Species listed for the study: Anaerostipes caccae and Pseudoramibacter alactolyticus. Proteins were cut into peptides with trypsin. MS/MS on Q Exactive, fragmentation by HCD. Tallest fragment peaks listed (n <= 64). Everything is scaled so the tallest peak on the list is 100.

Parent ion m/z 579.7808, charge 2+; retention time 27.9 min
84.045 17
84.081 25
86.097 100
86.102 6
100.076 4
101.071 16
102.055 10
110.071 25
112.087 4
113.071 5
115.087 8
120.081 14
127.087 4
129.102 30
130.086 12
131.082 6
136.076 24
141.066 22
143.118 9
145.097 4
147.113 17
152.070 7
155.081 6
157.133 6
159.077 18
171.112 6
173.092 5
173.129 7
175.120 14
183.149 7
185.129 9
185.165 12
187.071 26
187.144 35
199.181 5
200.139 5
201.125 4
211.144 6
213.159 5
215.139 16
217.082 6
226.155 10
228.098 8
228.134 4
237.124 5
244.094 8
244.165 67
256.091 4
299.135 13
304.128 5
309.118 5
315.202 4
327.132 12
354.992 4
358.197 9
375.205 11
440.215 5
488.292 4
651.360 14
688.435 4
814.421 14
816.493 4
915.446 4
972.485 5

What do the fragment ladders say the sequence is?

The precursor is at m/z 579.7808, its charge is 2+, and its neutral mass is 1157.547 Da.

The y series goes from the C-terminus, and its starting value is water plus a proton (19.018):
y1 147.113: +128.095 = K
y2 244.165: +97.052 = P
y3 375.205: +131.040 = M
y4 488.292: +113.087 = L/I
y5 651.360: +163.068 = Y
y6 814.421: +163.061 = Y
y8 972.485: +158.064 = a mass that would fit A + S, or G + T
From the end of the y ladder to the whole peptide (MH+): 186.07 = a mass that would fit W, or A + D, or E + G

Here is the b series, read from the N-terminus and starting from a proton (1.007):
b 187.071: +186.064 = a mass that would fit W, or A + D, or E + G
b 244.094: +57.023 = G

b 244.094 plus y 814.421 differs from the neutral mass plus two protons by 101.05 = T

Combined: <gap 186.064>GTYYLMPK. These steps give only the mass of each gap. Leu and Ile weigh the same, so both are written L.

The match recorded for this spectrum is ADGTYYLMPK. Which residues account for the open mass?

186.064: AD, 186.064 by calculation
Its calculated mass is 1157.543 Da, and the precursor gives 1157.547.

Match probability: 0.99
Fragment assignments: imm K-NH3 84.08 | imm L/I 86.10 | y1-H2O 129.10 | y1-NH3 130.09 | imm Y 136.08 | y1 147.11 | a2 159.08 | b2 187.07 | y2-H2O 226.16 | b3 244.09 | y2 244.17 | b4-H2O 327.13 | y3 375.21 | internal YYL 440.22 | y4 488.29 | y5 651.36 | y6 814.42 | y8 972.49